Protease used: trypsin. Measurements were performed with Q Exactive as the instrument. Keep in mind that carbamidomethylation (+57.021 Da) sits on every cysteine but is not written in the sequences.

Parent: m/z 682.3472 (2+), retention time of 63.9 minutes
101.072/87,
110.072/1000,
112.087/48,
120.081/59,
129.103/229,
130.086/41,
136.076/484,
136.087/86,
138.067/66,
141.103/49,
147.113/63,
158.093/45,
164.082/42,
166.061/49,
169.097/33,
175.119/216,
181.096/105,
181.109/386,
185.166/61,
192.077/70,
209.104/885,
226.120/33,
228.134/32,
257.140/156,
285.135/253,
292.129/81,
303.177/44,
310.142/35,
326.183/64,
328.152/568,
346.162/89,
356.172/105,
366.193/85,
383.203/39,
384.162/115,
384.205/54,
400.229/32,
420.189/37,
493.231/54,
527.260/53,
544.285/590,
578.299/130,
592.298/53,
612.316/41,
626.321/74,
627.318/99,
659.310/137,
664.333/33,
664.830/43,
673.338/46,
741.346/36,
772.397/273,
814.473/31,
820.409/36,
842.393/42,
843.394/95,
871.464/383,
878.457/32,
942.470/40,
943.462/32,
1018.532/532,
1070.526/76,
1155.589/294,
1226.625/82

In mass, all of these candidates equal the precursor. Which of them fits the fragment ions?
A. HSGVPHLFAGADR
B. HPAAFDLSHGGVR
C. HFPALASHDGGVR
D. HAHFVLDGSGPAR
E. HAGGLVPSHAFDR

The answer is D. Matching the b and y ions to the spectrum gives 2 for A, 3 for B, 3 for C, 15 for D and 5 for E.

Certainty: secure, 99%
Fragment annotation: 175.119 [y1+], 400.229 [y4+], 544.285 [y6+], 659.310 [y7+], 772.397 [y8+], 871.464 [y9+], 1018.532 [y10+], 1155.589 [y11+], 578.299 [y11++], 1226.625 [y12+], 209.104 [b2+], 346.162 [b3+], 493.231 [b4+], 592.298 [b5+], 820.409 [b7+], 158.093 [y1-NH3+], 326.183 [y3-NH3+], 383.203 [y4-NH3+], 527.260 [y6-NH3+], 328.152 [b3-H2O+], 181.109 [a2+], 673.338 [p-H2O++], 141.103 [int(PA-CO)], 169.097 [int(PA)], 226.120 [int(GPA)], 257.140 [int(HF-CO)], 285.135 [int(HF)], 356.172 [int(AHF)], 384.205 [int(HFV)], 110.072 [Imm-H], 112.087 [Imm-R-NH3], 120.081 [Imm-F]